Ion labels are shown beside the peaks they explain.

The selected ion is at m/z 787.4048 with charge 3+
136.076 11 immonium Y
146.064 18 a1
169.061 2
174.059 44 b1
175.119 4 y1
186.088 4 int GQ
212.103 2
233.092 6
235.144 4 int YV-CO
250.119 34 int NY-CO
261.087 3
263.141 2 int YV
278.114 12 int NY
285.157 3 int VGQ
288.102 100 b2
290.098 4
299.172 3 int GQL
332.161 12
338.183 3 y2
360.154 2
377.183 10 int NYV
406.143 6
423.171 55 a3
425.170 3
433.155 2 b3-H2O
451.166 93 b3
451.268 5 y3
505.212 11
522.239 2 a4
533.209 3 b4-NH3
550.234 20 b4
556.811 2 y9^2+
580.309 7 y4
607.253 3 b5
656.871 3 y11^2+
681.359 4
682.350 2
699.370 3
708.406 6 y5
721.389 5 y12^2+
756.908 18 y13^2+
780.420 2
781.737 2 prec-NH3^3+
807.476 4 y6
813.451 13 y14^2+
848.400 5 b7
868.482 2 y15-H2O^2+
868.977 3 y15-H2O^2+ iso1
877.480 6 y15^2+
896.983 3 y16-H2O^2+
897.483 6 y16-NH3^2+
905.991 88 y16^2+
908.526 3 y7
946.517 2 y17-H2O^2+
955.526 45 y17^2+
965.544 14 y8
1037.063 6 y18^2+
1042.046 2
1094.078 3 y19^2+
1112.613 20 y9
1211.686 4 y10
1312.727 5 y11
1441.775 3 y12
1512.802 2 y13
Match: [+42.0106]-MNYVGQLAETVFGTVKELYR (0.99)
Chemical formula: C107H166N26O32S; Error: +1.8 ppm; Intensity explained: 92%; Source protein: Phosphatidate phosphatase LPIN3 (LPIN3, Q9BQK8); Residues: 1-20; Observed mass: 2359.193 Da; Order not shown by the fragments: none

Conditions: Organism(s): Homo sapiens. The sample was digested using trypsin. Fragmentation was done with HCD.